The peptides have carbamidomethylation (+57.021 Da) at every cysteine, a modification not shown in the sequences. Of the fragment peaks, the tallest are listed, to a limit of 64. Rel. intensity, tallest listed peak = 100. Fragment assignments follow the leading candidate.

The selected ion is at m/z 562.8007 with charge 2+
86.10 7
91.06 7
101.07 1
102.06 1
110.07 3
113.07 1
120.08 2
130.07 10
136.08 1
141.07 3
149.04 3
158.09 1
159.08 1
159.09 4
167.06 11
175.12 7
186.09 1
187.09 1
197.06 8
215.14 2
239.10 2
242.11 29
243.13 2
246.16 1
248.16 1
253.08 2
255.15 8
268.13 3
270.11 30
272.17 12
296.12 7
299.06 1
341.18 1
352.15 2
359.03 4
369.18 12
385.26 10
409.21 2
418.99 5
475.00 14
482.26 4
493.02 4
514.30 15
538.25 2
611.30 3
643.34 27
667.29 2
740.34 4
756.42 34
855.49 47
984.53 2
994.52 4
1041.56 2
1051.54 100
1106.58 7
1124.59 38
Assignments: imm L/I at 86.10 | imm E at 102.06 | imm F at 120.08 | b2-H2O at 141.07 | b2 at 159.08 | y3 at 409.21 | y5 at 611.30 | y6 at 740.34
Top candidate: TGIIETTFKD 0.45

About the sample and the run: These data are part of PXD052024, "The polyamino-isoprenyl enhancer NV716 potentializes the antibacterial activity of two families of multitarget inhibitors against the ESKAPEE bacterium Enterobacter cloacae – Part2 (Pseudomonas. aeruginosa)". The biological source of the sample is Pseudomonas aeruginosa BWHPSA046. Sample details: strain: PAO1; material: total cell lysate; extract: streptavidin enrichment of desthiobiotin-clicked proteins. Cleavage enzyme: trypsin. The instrument was Q Exactive Plus. Fragment m/z values are singly charged equivalents where a charge could be assigned, and as recorded otherwise.